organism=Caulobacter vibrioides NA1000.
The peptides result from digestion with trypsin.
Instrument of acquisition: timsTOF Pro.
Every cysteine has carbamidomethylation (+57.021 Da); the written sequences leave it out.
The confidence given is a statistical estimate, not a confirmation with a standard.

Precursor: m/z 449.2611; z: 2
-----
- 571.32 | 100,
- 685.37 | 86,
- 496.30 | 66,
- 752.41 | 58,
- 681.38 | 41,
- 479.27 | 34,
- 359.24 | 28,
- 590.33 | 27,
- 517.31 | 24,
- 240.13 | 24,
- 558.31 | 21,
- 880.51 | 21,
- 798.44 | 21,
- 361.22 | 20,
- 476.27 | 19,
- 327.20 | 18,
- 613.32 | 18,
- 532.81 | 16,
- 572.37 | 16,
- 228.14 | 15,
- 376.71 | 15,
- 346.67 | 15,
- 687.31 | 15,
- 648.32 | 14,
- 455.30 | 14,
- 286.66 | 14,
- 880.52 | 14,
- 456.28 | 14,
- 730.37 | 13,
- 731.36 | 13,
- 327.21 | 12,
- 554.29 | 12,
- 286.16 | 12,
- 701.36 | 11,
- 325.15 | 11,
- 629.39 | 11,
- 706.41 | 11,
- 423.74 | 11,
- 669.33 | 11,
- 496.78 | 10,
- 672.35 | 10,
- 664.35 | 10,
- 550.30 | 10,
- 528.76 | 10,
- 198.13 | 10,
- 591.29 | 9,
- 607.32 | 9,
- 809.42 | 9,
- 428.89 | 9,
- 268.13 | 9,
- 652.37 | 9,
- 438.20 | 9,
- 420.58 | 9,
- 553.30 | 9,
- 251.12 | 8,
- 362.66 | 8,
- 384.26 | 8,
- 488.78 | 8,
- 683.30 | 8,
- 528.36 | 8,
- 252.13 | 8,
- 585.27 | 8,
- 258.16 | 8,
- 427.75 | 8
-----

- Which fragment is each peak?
  - y5^2, 286.16
- b3, 327.21
- b5, 553.30
- y5-17, 554.29
- y5, 571.32
- y6, 685.37
- y7, 798.44

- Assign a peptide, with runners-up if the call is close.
  VLNPEGLR (fairly high)

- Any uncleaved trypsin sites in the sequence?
  The peptide contains none.